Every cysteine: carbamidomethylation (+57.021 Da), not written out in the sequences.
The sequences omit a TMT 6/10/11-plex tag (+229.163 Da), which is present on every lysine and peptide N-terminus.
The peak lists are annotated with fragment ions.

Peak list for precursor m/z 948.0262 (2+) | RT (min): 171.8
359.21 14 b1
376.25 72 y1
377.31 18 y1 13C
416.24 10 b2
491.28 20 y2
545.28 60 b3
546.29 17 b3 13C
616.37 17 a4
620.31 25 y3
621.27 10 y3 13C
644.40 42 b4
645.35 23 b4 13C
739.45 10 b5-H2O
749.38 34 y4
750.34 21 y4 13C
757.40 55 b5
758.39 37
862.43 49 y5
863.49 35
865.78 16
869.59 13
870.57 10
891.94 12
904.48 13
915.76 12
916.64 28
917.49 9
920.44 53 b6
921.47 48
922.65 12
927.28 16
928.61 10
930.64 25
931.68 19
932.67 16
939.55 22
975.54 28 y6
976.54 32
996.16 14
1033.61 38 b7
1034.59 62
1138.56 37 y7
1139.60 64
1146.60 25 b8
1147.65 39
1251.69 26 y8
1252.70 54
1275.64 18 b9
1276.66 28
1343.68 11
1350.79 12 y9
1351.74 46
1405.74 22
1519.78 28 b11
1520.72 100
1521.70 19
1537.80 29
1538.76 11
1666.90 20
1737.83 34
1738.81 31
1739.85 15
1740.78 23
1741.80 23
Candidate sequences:
1) EGEVLYIIEEDK, confident, 99%
PTMs: only the fixed ones; Chemical formula: C80[13C]8H141N15[15N]2O28; Precursor mass error: +2.0 ppm; Explained intensity: 43%; Backbone bonds with an ion: 11 of 11; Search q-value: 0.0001; Source protein: Formin-binding protein 1-like (FNBP1L, Q5T0N5); Location: 561-572; Species: Homo sapiens; Observed mass: 1894.038 Da

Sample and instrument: This sample is of Homo sapiens origin. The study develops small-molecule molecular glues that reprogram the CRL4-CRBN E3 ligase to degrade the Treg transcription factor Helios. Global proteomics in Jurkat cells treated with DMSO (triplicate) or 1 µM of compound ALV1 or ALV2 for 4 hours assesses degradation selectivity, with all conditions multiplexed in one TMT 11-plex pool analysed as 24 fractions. Sample details: run type: fraction series; strain: Jurkat; material: cells; health: T-cell acute lymphoblastic leukemia cell line; time: 4 hours; tmt channels: vehicle (DMSO) x3, ALV1 1 µM, ALV2 1 µM; fraction: 6. Digestion: trypsin. Spectra were acquired by CID fragmentation; the instrument was Orbitrap Fusion Lumos. Expect fragment mass errors of up to 0.5 m/z.